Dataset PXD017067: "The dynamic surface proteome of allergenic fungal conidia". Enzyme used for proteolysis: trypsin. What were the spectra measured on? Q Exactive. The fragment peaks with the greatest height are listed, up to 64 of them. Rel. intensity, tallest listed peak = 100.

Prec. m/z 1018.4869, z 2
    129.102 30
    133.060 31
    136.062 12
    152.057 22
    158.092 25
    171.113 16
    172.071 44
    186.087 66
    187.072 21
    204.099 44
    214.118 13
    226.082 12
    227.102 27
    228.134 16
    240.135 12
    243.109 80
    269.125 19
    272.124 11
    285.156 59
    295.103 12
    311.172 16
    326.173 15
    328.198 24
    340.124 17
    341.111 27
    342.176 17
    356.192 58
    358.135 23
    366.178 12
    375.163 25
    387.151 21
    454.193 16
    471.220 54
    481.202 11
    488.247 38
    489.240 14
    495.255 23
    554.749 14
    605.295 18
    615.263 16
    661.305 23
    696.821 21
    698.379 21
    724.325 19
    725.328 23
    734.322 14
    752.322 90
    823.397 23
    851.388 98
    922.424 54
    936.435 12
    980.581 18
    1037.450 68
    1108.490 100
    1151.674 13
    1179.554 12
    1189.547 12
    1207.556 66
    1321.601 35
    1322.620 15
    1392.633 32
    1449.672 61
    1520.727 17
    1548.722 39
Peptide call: DGVDVEHVADAVNAGVLGNAN (very strong, 99%)
PTMs: none | Calculated monoisotopic mass: 2034.9607 Da | Mass error: -0.7 ppm | Intensity explained: 77% | Measured neutral mass: 2034.959 Da | Peptide ends: one end was not made by the enzyme | Stretches of unproven order: D1-V3, V5-E6, G18-N19
Fragment matches:
y(1) 133.060
VA internal 171.113
GN internal 172.071
y(2)-18 186.087
y(2)-17 187.072
y(2) 204.099
VN internal 214.118
AGV internal 228.134
NAG internal 243.109
b(3) 272.124
AVN internal 285.156
VNAG internal 342.176
AVNA internal 356.192
y(4)-17 358.135
VEH internal 366.178
y(4) 375.163
b(4) 387.151
y(5)-17 471.220
DVEH internal 481.202
y(5) 488.247
b(11)^2 554.749
b(6) 615.263
b(13)^2 661.305
b(14)^2 696.821
a(7) 724.325
b(15)^2 725.328
b(7) 752.322
a(8) 823.397
b(8) 851.388
b(9) 922.424
b(10) 1037.450
b(11) 1108.490
b(12)-18 1189.547
b(12) 1207.556
b(13) 1321.601
b(14) 1392.633
b(15) 1449.672
a(16) 1520.727
b(16) 1548.722